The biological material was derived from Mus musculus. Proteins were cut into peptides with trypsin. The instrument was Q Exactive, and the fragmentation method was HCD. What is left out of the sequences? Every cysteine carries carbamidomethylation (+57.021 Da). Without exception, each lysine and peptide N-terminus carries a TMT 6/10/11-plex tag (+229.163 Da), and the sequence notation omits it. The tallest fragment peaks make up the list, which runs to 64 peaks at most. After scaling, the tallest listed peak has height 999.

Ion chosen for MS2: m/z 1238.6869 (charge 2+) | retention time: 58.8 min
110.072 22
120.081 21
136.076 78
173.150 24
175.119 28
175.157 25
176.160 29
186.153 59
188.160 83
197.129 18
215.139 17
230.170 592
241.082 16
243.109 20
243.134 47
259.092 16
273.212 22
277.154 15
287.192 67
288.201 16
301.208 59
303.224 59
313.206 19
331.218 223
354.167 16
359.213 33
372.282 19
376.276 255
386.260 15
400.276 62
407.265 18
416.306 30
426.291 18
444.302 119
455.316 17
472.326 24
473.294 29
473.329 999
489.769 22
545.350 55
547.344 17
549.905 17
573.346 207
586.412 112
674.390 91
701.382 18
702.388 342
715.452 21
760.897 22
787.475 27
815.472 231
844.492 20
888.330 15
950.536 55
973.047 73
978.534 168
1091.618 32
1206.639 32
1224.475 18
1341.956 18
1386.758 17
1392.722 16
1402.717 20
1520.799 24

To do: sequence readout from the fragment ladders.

The precursor m/z of 1238.6869 at charge 2+ translates to a neutral mass of 2475.359 Da.

y ladder from the C-terminus, baseline water + proton = 19.018:
y1 376.276: +357.258 = K(+229.16)
y2 473.329: +97.053 = P
y3 586.412: +113.083 = L/I
y4 715.452: +129.040 = E
y5 844.492: +129.040 = E
Remaining mass between the last y ion and MH+: 1631.87 = a stretch of undetermined residues

b series, read from the N-terminus, beginning at a proton (1.007):
b1 331.218: +330.211 = T with the terminal +229.16
b2 444.302: +113.084 = L/I
b3 573.346: +129.044 = E
b4 702.388: +129.042 = E
b5 815.472: +113.084 = L/I
b6 978.534: +163.062 = Y
b7 1091.618: +113.084 = L/I
b8 1206.639: +115.021 = D

b 1206.639 plus y 844.492 differs from the neutral mass plus two protons by 426.24 = a stretch of undetermined residues

From these steps alone: TLEELYLD(426.24 Da)EELPK. Each L may be isoleucine.

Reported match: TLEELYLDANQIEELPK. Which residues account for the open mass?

426.24: ANQI, 426.223 by calculation
Calculated mass 2475.351 Da; observed 2475.359 Da.

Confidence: 99%
Matched peaks: imm Y (136.076); internal LE-CO (215.139); tag ion (230.170); internal EE-H2O (241.082); internal NQ (243.109); internal LE (243.134); internal EE (259.092); internal LY (277.154); a1 (303.224); b1 (331.218); y1 (376.276); a2 (416.306); b2-H2O (426.291); b2 (444.302); y2-H2O (455.316); y2 (473.329); a3 (545.350); b3 (573.346); y3 (586.412); a4 (674.390); b4 (702.388); y4 (715.452); a5 (787.475); b5 (815.472); y5 (844.492); a6 (950.536); b6 (978.534); b7 (1091.618); b8 (1206.639)